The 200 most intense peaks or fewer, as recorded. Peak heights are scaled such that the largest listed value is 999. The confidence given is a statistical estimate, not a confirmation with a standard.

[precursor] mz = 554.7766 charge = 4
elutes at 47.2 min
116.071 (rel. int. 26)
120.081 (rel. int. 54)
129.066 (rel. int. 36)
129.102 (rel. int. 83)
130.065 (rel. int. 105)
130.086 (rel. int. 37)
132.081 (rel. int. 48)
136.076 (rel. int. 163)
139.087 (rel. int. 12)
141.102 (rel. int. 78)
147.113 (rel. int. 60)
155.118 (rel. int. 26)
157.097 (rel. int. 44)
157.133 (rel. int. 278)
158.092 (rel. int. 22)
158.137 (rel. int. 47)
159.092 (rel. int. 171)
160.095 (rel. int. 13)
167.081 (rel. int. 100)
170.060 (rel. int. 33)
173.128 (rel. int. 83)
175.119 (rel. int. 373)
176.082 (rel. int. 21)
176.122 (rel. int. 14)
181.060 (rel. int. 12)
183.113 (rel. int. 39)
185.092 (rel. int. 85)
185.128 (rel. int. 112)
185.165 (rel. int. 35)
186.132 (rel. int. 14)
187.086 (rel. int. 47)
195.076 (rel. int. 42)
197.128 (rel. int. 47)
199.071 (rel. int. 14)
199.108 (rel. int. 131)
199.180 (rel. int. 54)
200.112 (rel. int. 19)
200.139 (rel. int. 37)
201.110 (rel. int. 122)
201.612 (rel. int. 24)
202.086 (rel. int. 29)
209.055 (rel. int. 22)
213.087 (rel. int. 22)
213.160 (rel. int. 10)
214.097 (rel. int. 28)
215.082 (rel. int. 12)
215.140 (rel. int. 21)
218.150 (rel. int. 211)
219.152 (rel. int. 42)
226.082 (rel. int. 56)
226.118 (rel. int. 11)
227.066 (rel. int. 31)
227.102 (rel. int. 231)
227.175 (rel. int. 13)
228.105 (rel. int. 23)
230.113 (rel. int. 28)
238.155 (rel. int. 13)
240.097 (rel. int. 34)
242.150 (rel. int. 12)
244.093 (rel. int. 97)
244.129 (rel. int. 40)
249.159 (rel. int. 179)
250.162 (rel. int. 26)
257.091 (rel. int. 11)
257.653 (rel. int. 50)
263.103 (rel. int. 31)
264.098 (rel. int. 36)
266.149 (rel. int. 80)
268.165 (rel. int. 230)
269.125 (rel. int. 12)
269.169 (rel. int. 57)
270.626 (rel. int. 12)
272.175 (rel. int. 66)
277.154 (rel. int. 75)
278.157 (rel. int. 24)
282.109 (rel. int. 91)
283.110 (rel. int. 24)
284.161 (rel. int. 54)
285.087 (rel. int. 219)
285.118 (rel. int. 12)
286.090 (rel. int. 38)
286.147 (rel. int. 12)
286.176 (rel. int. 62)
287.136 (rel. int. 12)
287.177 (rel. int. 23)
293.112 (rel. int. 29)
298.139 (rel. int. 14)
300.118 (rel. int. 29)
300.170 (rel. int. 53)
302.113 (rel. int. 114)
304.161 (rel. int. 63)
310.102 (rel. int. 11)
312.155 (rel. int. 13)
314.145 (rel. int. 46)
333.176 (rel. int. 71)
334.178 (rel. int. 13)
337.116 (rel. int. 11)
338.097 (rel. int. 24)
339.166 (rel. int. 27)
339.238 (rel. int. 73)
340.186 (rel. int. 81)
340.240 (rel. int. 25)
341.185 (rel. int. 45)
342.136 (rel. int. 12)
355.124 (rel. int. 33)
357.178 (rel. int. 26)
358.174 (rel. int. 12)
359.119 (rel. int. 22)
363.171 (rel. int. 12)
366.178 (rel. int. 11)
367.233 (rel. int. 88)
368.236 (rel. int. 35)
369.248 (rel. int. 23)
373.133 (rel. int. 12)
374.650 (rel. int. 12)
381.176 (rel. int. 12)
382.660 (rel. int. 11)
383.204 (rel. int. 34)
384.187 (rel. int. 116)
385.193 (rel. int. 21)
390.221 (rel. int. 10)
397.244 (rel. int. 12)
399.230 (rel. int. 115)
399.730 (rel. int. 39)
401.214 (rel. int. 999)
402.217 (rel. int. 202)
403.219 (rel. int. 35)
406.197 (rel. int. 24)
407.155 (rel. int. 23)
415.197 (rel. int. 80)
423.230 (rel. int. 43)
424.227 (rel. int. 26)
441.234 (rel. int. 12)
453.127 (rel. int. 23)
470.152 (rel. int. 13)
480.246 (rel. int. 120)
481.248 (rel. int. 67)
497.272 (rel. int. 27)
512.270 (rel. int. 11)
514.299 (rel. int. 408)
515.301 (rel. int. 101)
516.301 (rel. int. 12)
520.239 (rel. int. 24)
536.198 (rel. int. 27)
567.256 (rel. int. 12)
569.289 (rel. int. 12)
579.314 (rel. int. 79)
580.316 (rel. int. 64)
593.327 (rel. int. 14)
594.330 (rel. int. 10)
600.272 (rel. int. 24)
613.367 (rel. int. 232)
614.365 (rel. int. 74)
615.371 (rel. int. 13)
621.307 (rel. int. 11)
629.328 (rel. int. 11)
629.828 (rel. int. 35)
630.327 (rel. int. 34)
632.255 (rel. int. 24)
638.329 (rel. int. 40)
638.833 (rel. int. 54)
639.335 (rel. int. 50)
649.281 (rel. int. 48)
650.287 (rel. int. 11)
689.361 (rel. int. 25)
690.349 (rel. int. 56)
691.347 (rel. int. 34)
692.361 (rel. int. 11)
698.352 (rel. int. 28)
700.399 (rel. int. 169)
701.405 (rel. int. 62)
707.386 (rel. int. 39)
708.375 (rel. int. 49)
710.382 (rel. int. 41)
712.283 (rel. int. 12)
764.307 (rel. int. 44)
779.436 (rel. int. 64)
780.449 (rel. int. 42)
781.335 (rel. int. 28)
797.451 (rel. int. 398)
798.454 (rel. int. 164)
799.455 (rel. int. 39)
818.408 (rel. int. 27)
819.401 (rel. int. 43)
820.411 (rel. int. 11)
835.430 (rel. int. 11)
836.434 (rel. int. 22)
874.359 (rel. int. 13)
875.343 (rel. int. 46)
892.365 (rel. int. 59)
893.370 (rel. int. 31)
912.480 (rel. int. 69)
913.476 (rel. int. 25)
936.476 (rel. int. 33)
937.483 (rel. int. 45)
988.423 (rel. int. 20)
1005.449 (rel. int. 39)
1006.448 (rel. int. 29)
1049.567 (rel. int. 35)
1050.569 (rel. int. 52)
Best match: IYENEDQLLWDPSVLPER
Estimated confidence: almost certain, 99%
Calculated mass: 2215.0797 Da; From protein: Mesoderm induction early response protein 2 (MIER2, Q8N344); Location: 219-236; Taxon: Homo sapiens
Peak assignments:
136.076,imm Y
157.097,PS-CO internal
158.092,y1-NH3+
159.092,imm W
160.095,imm W isotope
167.081,PS-H2O internal
175.119,y1+
176.122,y1+ isotope
185.092,PS internal
185.165,VL-CO internal
199.108,PE-CO internal
199.180,LL-CO internal
200.112,PE-CO internal isotope
201.110,y3++
201.612,y3++ isotope
213.087,DP internal
213.160,VL internal
226.082,EN-H2O internal
227.102,PE internal
227.175,LL internal
228.105,PE internal isotope
242.150,QL internal
244.093,EN internal
249.159,a2+
250.162,a2+ isotope
257.653,y4++
266.149,PSV-H2O internal
272.175,LW-CO internal
277.154,b2+
278.157,b2+ isotope
282.109,DPS-H2O internal
283.110,DPS-H2O internal isotope
284.161,PSV internal
286.147,y2-H2O+
287.136,y2-NH3+
293.112,YE internal
300.118,DPS internal
300.170,LW internal
302.113,WD internal
304.161,y2+
340.186,LPE internal
355.124,ENE-H2O internal
357.178,DQL internal
359.119,NED internal
373.133,ENE internal
383.204,y3-H2O+
384.187,y3-NH3+
385.193,y3-NH3+ isotope
390.221,y7-H2O++
397.244,PSVL internal
399.230,y7++
399.730,y7++ isotope
401.214,y3+
402.217,y3+ isotope
403.219,y3+ 2nd isotope
406.197,b3+
407.155,YEN internal
415.197,LWD internal
497.272,y4-NH3+
514.299,y4+
515.301,y4+ isotope
516.301,y4+ 2nd isotope
520.239,b4+
536.198,YENE internal
613.367,y5+
614.365,y5+ isotope
615.371,y5+ 2nd isotope
632.255,b5-NH3+
649.281,b5+
650.287,b5+ isotope
700.399,y6+
701.405,y6+ isotope
764.307,b6+
779.436,y7-H2O+
797.451,y7+
798.454,y7+ isotope
799.455,y7+ 2nd isotope
874.359,b7-H2O+
875.343,b7-NH3+
892.365,b7+
893.370,b7+ isotope
912.480,y8+
913.476,y8+ isotope
988.423,b8-NH3+
1005.449,b8+
1006.448,b8+ isotope

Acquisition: The biological source of the sample is Homo sapiens. The proteins had been digested by trypsin. Frag. method: HCD.